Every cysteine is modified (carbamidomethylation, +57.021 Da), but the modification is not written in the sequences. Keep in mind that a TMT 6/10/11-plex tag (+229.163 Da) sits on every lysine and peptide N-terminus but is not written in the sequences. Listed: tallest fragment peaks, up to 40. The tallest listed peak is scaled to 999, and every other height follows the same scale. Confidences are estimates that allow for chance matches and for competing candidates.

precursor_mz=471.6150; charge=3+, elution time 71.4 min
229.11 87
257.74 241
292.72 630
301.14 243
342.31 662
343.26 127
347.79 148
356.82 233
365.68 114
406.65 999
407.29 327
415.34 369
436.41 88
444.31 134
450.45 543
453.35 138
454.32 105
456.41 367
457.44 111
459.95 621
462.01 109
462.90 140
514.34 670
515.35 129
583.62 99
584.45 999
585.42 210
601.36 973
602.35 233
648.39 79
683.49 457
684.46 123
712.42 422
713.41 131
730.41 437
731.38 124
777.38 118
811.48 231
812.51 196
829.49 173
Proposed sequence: IIQVESPELR (99%)
PTMs: only the fixed ones
Molecular formula: C60[13C]4H110N15[15N]O19
Error: -0.4 ppm
Protein match: Nitroreductase (Synpcc7942_1659, Q31MN0)
Organism: Synechococcus elongatus
Order taken from the database: I1-I2, P7-R10
Labelled peaks: b5^2 (406.65), b3 (584.45), y5 (601.36), y4 (514.34), b6^2 (450.45), b4 (683.49), y6 (730.41), y7^2 (415.34), b2 (456.41), y5^2 (301.14), y4^2 (257.74), y5+i (602.35), y6-18^2 (356.82), y7-18 (811.48), b3+i (585.42), y7 (829.49), y4+i (515.35), y6+i (731.38), b4+i (684.46), y6^2 (365.68), b2+i (457.44)

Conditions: Material from Synechococcus elongatus PCC 7942 = FACHB-805 was analysed. The study asks how the circadian clock controls glycogen metabolism in the cyanobacterium Synechococcus elongatus PCC 7942, focusing on rhythmic condensation of glycogen synthase GlgA. Cells collected at dawn and dusk were separated into insoluble pellet and soluble supernatant fractions, and their proteomes were compared by TMT-labelled quantitative proteomics. Sample details: strain: PCC 7942; time: dawn; extract: soluble supernatant fraction. The peptides result from digestion with trypsin. Spectra were acquired by CID fragmentation; the instrument was Orbitrap Fusion Lumos. MS2 resolution: low (0.5 m/z tolerance).